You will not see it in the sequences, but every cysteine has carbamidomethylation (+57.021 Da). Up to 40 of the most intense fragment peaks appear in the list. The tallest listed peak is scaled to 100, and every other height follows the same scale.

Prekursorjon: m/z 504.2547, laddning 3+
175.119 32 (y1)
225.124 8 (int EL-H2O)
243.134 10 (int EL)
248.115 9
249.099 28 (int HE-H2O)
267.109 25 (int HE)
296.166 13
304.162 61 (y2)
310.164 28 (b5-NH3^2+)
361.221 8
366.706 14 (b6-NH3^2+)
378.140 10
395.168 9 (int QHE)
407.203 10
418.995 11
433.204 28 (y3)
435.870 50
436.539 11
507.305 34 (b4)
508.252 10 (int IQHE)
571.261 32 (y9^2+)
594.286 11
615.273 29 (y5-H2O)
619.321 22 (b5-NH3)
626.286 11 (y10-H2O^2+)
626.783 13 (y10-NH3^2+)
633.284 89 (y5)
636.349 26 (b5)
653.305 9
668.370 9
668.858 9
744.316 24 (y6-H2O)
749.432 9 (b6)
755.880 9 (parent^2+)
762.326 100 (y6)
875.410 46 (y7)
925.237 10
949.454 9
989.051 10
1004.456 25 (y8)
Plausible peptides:
- KIQHELEEAEER | 50%
- KLQHELEEAEER | 50%
The I/L forms fit the peaks equally well.

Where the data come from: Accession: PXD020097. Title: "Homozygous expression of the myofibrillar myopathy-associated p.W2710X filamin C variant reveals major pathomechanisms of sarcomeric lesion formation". Sample origin: Mus musculus. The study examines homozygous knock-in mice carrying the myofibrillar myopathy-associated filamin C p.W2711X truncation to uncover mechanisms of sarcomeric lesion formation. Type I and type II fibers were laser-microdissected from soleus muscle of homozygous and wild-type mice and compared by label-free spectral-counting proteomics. Laser microdissection of type I and II soleus fiber sarcoplasm; formic acid lysis, reduction/alkylation, tryptic digestion; ~200 ng peptides on UltiMate 3000 nano LC coupled to Q Exactive, label-free DDA; Mascot search, spectral counting. Conditions of this sample: material: soleus muscle fiber sarcoplasm, laser-microdissected; extract: tryptic digest. Proteins were cut into peptides with trypsin. Instrument of acquisition: Q Exactive.